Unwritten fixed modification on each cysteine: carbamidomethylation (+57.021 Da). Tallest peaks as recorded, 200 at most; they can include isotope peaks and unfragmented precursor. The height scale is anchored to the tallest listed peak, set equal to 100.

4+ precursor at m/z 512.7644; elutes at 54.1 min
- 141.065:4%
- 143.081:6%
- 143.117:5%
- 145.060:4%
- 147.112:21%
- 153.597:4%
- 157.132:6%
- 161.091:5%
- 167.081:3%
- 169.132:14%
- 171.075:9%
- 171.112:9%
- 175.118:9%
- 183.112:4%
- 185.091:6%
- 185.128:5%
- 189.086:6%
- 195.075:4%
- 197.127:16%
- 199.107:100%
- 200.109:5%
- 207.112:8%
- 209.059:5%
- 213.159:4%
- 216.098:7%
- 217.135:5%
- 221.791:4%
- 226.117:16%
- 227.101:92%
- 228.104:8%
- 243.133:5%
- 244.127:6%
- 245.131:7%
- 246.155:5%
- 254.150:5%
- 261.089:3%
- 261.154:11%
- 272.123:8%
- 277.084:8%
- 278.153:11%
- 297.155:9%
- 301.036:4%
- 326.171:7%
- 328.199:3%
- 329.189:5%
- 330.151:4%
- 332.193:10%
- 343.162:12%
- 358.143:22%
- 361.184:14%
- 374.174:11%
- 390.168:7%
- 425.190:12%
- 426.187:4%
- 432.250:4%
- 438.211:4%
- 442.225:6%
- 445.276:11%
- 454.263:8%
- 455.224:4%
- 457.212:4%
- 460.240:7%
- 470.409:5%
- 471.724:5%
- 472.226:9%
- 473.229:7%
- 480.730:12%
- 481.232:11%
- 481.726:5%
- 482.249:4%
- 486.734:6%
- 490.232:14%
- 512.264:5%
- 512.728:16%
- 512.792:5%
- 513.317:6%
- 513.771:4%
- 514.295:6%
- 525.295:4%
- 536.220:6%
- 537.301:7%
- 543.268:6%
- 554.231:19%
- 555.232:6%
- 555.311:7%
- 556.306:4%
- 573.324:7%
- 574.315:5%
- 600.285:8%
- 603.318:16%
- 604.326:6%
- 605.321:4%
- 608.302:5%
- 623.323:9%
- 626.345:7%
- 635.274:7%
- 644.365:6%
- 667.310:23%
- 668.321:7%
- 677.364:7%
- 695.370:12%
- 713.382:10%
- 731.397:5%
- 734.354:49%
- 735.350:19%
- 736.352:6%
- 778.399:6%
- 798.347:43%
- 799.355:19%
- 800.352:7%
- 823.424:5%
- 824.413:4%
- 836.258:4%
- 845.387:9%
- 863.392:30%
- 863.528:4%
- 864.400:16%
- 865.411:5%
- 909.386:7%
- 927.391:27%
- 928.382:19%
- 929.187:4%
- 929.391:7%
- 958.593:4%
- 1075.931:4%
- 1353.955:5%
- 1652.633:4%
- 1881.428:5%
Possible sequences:
1) TNKEYQAHLFEIELANK	90%
Modifications: none
Precursor mass error: -4.4 ppm
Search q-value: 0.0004
Protein: Uncharacterized protein (NITMOv2_0848, A0A0K2G8J3)
Explained peaks: [(147.112, "y1"), (261.154, "y2"), (332.193, "y3"), (445.276, "y4"), (574.315, "y5"), (216.098, "b2"), (486.734, "b8(2+)"), (543.268, "b9(2+)"), (244.127, "y2-NH3"), (556.306, "y5-H2O"), (455.224, "b4-H2O"), (374.174, "b6-NH3(2+)"), (608.302, "b10-NH3(2+)")]

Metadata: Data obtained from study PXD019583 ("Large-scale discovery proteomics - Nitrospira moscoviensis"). Organism(s): Nitrospira moscoviensis. The sample: run type: fraction series; strain: M-1; genome: NZ_CP011801.1; material: cells; medium: NOB mineral salts medium with nitrite; setting: membrane bioreactor, steady state; extract: soluble protein fraction, high pH reversed-phase fractionated; fraction: high pH fraction 4. Digestion of the proteins employed trypsin. The mass spectrometer used for acquisition was Q Exactive.